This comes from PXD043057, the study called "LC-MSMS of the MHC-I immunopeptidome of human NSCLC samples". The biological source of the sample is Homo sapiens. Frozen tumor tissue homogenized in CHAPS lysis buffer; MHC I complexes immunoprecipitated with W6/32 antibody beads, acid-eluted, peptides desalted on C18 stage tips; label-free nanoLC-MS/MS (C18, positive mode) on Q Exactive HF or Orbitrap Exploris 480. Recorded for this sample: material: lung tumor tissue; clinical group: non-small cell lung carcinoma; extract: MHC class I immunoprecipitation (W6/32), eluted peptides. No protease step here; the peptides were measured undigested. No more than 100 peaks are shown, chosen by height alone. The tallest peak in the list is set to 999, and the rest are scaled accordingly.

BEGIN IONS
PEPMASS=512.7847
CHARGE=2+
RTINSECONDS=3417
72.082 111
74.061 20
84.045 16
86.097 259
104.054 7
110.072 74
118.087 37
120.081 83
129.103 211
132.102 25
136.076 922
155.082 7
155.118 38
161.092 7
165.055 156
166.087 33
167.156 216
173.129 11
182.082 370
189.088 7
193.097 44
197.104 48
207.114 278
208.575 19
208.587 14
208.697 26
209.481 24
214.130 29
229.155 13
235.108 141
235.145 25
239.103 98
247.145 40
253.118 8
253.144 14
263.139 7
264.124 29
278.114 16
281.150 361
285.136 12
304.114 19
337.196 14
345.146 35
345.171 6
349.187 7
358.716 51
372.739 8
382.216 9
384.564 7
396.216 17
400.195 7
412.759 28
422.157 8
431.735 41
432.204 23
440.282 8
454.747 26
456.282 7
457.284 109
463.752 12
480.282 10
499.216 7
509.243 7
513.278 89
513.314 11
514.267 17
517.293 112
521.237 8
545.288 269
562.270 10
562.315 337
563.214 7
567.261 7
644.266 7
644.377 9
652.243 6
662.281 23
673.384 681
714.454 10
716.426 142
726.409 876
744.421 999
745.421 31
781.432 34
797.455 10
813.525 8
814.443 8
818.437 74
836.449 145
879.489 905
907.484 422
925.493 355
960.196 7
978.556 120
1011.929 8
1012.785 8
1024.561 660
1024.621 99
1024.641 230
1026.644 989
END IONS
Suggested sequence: GRMSIKAYV
Confidence: confident
Share of listed intensity explained: 61% | Organism: Homo sapiens | Measured neutral mass: 1023.555 Da | Residues the ladder does not order: G1-R2
Peak labels:
72.082: immonium V
86.097: immonium L/I
104.054: immonium M
118.087: y1
136.076: immonium Y
197.104: b2-NH3
207.114: internal AY-CO
214.130: b2
235.108: internal AY
263.139: y2-H2O
281.150: y2
337.196: b6 2+
345.171: b3
432.204: b4
480.282: y4
517.293: a5
545.288: b5
673.384: b6
716.426: a7
726.409: b7-H2O
744.421: b7
745.421: b7 isotope
879.489: a8
907.484: b8
1024.561: precursor